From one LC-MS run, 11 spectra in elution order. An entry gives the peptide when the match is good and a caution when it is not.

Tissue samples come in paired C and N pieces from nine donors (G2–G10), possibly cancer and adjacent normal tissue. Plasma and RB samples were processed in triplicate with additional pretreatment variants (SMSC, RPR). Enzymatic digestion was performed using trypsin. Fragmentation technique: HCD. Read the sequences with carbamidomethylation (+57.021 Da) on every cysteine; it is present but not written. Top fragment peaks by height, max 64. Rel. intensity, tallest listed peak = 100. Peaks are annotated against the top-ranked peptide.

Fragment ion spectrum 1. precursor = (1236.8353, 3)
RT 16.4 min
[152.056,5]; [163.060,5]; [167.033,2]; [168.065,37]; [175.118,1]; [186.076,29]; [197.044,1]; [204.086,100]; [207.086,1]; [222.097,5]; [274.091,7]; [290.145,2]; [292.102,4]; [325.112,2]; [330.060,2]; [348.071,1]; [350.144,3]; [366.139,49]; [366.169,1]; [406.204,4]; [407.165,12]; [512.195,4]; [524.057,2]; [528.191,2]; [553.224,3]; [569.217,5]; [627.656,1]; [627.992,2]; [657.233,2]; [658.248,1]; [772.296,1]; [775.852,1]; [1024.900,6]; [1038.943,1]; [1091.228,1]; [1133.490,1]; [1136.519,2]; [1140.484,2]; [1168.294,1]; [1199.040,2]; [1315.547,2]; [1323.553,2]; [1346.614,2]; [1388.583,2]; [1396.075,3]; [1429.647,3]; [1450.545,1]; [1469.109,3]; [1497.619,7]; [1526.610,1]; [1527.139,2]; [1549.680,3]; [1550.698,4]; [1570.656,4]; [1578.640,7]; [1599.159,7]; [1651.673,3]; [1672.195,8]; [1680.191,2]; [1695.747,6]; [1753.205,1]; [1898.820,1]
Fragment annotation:
y1	175.118
y4	406.204
y10	1133.490
ox HexNAc-2H2O	168.065
ox HexNAc-H2O	186.076
ox HexNAc	204.086
ox HexHexNAc	366.139
ox HexHexNAcFuc	512.195
ox Hex2HexNAc	528.191
Y4^2	1038.943
Y0	1346.614
Y1	1549.680
Y1+Fuc	1695.747
Y2+Fuc	1898.820
Interpretation: NVTLHCTDGSSR plus an N-glycan near 2362 Da; its composition is open
Certainty: probable

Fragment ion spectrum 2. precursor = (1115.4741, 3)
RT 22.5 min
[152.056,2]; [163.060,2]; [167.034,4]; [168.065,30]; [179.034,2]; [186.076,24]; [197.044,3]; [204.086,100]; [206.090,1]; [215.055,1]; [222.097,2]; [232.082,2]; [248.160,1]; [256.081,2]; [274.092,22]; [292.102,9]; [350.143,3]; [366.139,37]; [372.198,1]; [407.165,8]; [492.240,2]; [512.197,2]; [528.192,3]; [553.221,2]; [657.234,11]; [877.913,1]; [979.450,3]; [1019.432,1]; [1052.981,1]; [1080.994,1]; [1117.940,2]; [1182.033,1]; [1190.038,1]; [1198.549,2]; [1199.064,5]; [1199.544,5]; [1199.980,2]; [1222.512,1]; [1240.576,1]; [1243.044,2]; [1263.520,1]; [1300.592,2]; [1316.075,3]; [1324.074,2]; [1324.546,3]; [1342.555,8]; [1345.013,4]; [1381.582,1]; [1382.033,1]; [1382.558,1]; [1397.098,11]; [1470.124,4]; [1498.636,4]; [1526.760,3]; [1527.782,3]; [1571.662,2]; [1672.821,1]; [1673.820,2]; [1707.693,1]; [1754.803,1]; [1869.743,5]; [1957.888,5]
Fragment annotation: none
Interpretation: no reliable match

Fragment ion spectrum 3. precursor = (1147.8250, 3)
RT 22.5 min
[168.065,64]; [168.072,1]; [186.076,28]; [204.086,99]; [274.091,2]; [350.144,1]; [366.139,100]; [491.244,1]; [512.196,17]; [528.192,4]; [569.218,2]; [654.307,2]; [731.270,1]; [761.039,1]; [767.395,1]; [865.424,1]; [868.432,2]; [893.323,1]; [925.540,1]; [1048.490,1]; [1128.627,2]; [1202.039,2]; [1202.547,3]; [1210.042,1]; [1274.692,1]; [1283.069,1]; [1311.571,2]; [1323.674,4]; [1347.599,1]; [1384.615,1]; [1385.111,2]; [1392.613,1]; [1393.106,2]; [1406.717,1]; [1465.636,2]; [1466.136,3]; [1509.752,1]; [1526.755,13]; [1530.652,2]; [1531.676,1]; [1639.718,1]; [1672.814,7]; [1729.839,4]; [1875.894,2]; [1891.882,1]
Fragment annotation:
y4	491.244
y5	654.307
y6	767.395
y7	868.432
ox HexNAc-2H2O	168.065
ox HexNAc-H2O	186.076
ox HexNAc	204.086
ox HexHexNAc	366.139
ox HexHexNAcFuc	512.196
ox Hex2HexNAc	528.192
Y2^2	865.424
Y0	1323.674
Y1	1526.755
Y1+Fuc	1672.814
Y2	1729.839
Y2+Fuc	1875.894
Y3	1891.882
Interpretation: IVNETLYENTK with an N-glycan of about 2118 Da, composition not settled
Certainty: probable

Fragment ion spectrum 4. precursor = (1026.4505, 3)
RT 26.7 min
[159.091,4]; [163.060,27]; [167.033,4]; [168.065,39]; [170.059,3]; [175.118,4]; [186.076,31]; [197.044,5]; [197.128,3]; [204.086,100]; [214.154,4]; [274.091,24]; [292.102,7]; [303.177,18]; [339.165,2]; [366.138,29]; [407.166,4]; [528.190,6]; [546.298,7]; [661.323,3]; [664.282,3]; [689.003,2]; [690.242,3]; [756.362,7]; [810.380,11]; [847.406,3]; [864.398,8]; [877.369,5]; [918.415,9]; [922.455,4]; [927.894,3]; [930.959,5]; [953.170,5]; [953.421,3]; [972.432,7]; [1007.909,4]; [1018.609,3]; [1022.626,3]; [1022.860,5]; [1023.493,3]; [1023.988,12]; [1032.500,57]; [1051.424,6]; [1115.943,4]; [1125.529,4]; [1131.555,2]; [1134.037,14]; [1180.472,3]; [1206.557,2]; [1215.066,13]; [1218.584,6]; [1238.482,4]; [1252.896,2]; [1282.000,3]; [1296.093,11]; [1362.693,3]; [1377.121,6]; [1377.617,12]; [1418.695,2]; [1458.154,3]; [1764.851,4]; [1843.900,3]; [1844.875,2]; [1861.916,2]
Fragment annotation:
y1	175.118
y2	303.177
y4	546.298
y5	661.323
y6	847.406
y9	1131.555
y10	1218.584
y12	1418.695
y14^2	810.380
b3-NH3	339.165
a2	214.154
ox HexNAc-2H2O	168.065
ox HexNAc-H2O	186.076
ox HexNAc	204.086
ox HexHexNAc	366.138
ox Hex2HexNAc	528.190
Y2^3	756.362
Y4^3	864.398
Y5^3	918.415
Y0^2	930.959
Y1^2	1032.500
Y2^2	1134.037
Y3^2	1215.066
Y4^2	1296.093
Y5^2	1377.121
W immonium	159.091
Y5^2+i	1377.617
Interpretation: QINSSISGNLWDKDQR, glycosylated (about 1216 Da of glycan, composition uncertain)
Certainty: probable

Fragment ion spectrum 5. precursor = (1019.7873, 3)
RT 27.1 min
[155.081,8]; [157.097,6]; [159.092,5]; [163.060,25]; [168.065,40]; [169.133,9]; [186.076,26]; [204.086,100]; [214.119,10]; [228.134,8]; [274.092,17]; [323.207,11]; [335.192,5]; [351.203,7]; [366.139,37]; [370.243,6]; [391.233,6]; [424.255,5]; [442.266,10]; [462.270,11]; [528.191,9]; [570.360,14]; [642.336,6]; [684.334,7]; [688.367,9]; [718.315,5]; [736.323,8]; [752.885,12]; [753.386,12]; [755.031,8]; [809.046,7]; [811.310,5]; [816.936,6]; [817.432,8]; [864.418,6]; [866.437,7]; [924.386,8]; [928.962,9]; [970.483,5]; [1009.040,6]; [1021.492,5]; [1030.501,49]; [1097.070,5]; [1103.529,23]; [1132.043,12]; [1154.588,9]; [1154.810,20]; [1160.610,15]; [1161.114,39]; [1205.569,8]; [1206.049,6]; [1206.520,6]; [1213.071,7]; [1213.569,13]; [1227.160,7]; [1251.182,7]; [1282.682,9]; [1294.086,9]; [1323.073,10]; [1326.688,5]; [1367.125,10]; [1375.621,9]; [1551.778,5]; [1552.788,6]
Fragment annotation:
y3	335.192
y5	684.334
b2	228.134
y3-H2O^2	159.092
ox HexNAc-2H2O	168.065
ox HexNAc-H2O	186.076
ox HexNAc	204.086
ox HexHexNAc	366.139
ox Hex2HexNAc	528.191
Y2^3	755.031
Y3^3	809.046
Y0^2	928.962
Y1^2	1030.501
Y1+Fuc^2	1103.529
Y2^2	1132.043
Y3^2	1213.071
Y4^2	1294.086
Y3^2+i	1213.569
Interpretation: VQWEKNTTSVWYTSK plus an N-glycan near 1200 Da; its composition is open
Certainty: probable

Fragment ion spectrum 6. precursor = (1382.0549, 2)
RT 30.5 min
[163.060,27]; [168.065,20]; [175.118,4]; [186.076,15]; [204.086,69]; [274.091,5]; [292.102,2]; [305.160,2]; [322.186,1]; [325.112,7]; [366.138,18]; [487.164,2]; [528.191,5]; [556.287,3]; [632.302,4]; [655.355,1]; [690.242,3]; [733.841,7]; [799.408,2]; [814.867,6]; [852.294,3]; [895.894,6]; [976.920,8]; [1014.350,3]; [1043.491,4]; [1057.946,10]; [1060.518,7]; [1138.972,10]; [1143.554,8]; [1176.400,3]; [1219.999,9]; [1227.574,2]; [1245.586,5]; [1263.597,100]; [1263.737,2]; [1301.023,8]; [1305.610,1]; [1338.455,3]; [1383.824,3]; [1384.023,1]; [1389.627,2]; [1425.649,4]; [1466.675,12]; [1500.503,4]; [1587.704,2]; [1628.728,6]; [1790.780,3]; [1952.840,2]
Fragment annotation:
y1	175.118
y2	322.186
y4	556.287
y5	655.355
y7	799.408
y2-NH3	305.160
ox HexNAc-2H2O	168.065
ox HexNAc-H2O	186.076
ox HexNAc	204.086
ox HexHexNAc	366.138
ox Hex2HexNAc	528.191
Y1^2	632.302
Y2^2	733.841
Y3^2	814.867
Y4^2	895.894
Y5^2	976.920
Y0	1060.518
Y1	1263.597
Y2	1466.675
Y3	1628.728
Y4	1790.780
Y5	1952.840
Interpretation: FNGSVSFFR plus an N-glycan near 1703 Da; its composition is open
Certainty: probable

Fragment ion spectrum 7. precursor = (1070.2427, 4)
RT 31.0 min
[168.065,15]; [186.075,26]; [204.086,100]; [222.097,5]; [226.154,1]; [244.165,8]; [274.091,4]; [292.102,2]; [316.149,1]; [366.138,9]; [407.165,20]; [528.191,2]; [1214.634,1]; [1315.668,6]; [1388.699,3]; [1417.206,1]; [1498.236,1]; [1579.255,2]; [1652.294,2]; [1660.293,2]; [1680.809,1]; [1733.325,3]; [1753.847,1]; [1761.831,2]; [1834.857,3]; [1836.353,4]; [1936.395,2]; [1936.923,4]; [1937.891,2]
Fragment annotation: none
Interpretation: none found

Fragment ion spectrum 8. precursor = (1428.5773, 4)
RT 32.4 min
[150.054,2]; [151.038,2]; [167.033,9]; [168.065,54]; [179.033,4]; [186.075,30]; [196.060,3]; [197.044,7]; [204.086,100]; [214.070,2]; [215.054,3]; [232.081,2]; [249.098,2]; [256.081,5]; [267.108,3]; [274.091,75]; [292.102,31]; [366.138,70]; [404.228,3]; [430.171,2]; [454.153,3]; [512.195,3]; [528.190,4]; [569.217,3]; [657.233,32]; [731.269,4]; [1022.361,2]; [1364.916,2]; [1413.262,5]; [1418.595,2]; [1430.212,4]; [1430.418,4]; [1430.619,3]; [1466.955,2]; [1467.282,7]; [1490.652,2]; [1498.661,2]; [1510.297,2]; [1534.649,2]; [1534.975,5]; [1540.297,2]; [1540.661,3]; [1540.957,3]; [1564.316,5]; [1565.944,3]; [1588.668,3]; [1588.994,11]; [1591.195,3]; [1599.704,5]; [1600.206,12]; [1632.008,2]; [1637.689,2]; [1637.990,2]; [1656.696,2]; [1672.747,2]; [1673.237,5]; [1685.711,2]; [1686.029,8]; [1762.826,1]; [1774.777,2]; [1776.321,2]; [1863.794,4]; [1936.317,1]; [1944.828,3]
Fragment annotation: none
Interpretation: no reliable match

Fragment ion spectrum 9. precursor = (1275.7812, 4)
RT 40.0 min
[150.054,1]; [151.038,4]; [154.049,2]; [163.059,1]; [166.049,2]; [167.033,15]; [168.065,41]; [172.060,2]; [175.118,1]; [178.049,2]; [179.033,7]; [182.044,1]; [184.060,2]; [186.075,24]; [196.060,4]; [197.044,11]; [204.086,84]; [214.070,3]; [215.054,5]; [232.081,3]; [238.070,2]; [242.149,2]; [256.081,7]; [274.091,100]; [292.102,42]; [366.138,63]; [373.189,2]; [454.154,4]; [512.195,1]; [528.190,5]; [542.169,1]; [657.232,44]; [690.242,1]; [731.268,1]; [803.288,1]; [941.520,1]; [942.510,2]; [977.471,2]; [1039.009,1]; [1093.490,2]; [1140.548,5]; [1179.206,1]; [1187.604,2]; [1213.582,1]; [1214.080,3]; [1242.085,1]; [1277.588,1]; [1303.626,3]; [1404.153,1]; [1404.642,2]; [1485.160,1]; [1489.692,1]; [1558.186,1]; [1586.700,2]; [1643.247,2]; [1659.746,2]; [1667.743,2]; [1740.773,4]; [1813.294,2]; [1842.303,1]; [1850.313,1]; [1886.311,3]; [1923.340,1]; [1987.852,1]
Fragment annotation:
y1	175.118
b2	242.149
b3	373.189
b9	977.471
b11	1187.604
ox HexNAc-2H2O	168.065
ox HexNAc-H2O	186.075
ox HexNAc	204.086
ox NeuAc-H2O	274.091
ox NeuAc	292.102
ox HexHexNAc	366.138
ox Hex2HexNAc	528.190
ox HexHexNAcNeuAc	657.232
Y0^2	1039.009
Y1^2	1140.548
Y2^2	1242.085
Y5^2	1485.160
Interpretation: IQMLSFAGEPLPQNSSMAR plus an N-glycan near 3023 Da; its composition is open
Certainty: probable

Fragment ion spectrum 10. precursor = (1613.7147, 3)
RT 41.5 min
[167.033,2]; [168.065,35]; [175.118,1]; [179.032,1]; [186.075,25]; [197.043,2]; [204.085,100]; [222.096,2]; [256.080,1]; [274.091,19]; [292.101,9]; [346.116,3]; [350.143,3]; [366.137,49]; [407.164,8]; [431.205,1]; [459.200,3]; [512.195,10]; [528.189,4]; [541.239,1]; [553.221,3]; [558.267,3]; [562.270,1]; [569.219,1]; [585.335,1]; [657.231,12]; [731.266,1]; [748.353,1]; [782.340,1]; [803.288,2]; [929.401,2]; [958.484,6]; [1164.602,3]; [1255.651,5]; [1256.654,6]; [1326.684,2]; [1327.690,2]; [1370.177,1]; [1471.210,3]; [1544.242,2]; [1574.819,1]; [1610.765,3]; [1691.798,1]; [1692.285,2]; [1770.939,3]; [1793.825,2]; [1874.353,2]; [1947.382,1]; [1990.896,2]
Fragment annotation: none
Interpretation: no peptide assigned

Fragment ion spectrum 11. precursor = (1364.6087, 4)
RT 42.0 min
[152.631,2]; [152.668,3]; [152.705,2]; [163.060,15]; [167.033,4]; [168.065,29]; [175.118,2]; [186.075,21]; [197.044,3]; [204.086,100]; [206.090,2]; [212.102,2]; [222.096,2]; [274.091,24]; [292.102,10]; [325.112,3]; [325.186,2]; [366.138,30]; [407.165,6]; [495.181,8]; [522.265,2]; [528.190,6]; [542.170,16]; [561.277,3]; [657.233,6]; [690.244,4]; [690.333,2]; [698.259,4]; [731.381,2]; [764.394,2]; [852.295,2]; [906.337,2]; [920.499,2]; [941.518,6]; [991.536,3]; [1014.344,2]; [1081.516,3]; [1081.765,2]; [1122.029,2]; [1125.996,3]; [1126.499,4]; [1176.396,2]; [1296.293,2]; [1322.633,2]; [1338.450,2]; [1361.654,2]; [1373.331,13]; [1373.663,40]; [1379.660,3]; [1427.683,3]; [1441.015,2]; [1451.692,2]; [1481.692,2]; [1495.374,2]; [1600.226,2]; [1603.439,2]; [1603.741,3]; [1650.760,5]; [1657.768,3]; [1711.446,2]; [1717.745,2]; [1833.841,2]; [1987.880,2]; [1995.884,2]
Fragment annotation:
y1	175.118
y4	522.265
y6	764.394
y11	1322.633
y12	1379.660
y12^2	690.333
b8	920.499
b9	991.536
y12-H2O	1361.654
ox HexNAc-2H2O	168.065
ox HexNAc-H2O	186.075
ox HexNAc	204.086
ox HexHexNAc	366.138
ox Hex2HexNAc	528.190
Y1^3	1373.331
Y2^3	1441.015
int. PN	212.102
int. PNL	325.186
Y1^3+i	1373.663
Interpretation: MTPNLLHLAPENFYISHSPNSTAGPSCTLLEEAFR with an N-glycan of about 1541 Da, composition not settled
Certainty: probable